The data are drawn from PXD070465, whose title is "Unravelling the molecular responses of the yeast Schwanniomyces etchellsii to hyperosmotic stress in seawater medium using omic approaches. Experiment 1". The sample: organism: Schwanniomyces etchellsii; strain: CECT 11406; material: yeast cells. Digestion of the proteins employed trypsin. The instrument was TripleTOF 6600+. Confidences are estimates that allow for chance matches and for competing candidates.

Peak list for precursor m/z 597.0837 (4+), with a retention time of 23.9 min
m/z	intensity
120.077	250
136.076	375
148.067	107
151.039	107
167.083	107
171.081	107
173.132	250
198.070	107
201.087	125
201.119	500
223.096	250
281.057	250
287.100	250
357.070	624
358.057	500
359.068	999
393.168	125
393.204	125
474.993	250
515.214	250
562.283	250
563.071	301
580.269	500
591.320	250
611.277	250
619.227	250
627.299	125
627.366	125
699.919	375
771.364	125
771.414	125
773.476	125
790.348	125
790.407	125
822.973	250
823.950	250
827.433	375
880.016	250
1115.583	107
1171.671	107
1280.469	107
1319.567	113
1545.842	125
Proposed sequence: VEDGNILVFQVDIKANKNQIK
Confidence: fairly high
Formula: C106H177N29O33; Cleavages seen: 5 of 20; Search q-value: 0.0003; Order not fixed by the main ion series: V1-N5, V8-F9, D12-K21
Interpreted peaks: 515.214 b5 | 611.277 b6-NH3 | 627.366 y11-NH3++ | 699.919 y12++ | 822.973 y14++ | 1115.583 b10 | 1171.671 y10